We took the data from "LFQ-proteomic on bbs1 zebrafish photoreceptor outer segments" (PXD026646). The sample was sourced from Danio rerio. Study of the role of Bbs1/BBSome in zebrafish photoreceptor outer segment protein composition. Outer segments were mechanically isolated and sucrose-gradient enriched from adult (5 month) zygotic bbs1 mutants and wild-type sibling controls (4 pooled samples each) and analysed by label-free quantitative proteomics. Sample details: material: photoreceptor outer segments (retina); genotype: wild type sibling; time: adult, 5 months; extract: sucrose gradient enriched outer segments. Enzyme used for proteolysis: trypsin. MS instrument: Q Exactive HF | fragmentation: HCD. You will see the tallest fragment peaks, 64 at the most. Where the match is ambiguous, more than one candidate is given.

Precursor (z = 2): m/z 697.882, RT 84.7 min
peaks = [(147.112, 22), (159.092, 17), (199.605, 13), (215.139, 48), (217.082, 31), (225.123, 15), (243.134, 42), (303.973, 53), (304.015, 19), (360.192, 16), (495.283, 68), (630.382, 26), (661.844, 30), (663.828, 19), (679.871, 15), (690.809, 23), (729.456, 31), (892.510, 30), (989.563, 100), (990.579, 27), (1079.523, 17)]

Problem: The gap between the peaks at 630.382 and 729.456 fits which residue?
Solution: The gap comes to 99.074. The residue that fits is valine (V), residue mass 99.068.

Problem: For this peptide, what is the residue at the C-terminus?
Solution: K, that is, lysine.

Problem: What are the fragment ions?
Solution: 147.112 [y1]; 630.382 [y5]; 729.456 [y6]; 892.510 [y7]; 989.563 [y8]; 495.283 [y8 2+]; 243.134 [b2]; 225.123 [b2-H2O]; 215.139 [a2]; 360.192 [int(PYV)]

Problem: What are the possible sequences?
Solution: EIYPYVIQELK
Conf.: confident, 99%

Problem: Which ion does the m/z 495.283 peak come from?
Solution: The ion observed at m/z 495.283 is y8 2+. It represents the last 8 residues (PYVIQELK), charge 2+.